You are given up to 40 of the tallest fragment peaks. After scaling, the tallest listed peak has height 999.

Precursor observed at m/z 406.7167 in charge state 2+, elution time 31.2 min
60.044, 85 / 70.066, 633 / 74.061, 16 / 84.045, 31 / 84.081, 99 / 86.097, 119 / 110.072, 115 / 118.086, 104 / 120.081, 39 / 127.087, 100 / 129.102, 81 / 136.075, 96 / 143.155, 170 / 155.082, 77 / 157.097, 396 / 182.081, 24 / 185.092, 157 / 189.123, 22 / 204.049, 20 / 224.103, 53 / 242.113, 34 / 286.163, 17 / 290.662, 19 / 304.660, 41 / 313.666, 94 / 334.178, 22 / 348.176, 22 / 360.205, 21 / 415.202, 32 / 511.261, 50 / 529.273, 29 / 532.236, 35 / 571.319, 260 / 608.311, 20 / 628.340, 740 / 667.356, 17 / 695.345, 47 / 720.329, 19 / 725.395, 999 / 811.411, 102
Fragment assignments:
- y1, 118.086
- y2, 189.123
- y5, 571.319
- y5(2+), 286.163
- y6, 628.340
- y7, 725.395
- b2, 185.092
- b3, 242.113
- b7, 695.345
- b7(2+), 348.176
- b3-18, 224.103
- a1, 60.044
- a2, 157.097
- a7, 667.356
- PG-28 internal, 127.087
- PG internal, 155.082
- PGPREA internal, 608.311
- immonium P, 70.066
- immonium E-18, 84.045
Proposed peptides:
1. SPGPREAV: 98%
PTMs: none
Theoretical neutral mass: 811.4188 Da
Mass error: +0.0 ppm
Matched intensity: 75%
Bonds covered: 5 of 7
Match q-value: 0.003
Protein: Zinc finger protein 24 (ZNF24, P17028)
Residues: 63-70
Taxon: Homo sapiens
Residues the ladder does not order: P4-E6

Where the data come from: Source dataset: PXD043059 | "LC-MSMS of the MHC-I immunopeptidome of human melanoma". Taxon: Homo sapiens. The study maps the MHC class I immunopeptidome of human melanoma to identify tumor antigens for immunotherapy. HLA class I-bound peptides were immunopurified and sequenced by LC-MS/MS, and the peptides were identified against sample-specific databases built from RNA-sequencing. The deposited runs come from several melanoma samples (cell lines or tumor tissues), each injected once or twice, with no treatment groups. The sample: extract: MHC class I immunoprecipitated peptides. Digestion protocol: none (no protease). Mass spectrometer used: orbitrap.